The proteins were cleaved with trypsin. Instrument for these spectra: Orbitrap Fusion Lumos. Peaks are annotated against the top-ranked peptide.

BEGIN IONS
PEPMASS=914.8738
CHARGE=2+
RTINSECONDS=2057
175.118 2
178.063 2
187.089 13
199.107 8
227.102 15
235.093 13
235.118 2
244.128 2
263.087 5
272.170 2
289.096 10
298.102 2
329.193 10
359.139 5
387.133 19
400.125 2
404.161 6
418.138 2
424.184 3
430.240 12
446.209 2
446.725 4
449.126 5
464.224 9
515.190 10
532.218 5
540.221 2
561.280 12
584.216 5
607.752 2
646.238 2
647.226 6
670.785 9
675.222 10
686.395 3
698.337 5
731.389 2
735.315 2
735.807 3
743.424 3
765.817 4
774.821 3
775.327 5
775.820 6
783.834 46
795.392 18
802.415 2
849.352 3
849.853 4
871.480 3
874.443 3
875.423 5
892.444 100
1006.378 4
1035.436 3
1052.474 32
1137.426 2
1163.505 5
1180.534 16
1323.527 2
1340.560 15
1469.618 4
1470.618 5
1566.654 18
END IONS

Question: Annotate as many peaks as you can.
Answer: y1 at 175.118; int PE-CO at 199.107; int PE at 227.102; a2 at 235.093; int PH at 235.118; b2 at 263.087; y2 at 272.170; int C(cam)Q at 289.096; y3 at 329.193; int PEC(cam) at 387.133; int EC(cam)Q-H2O at 400.125; int EC(cam)Q at 418.138; y4 at 430.240; y8++ at 446.725; int C(cam)QC(cam) at 449.126; int PEC(cam)Q at 515.190; y5 at 561.280; y11++ at 670.785; int PEC(cam)QC(cam) at 675.222; y6 at 698.337; y13-H2O++ at 774.821; y13-NH3++ at 775.327; y13++ at 783.834; y7 at 795.392; y14++ at 849.352; y14++ isotope at 849.853; y8-NH3 at 875.423; y8 at 892.444; y9 at 1052.474; y10-NH3 at 1163.505; y10 at 1180.534; y11-NH3 at 1323.527; y11 at 1340.560; y12 at 1469.618; y12 isotope at 1470.618; y13 at 1566.654

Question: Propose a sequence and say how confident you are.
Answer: MMPEC(cam)QC(cam)PPHMTGPR - firm, 99%

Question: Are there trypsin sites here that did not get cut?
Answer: Zero.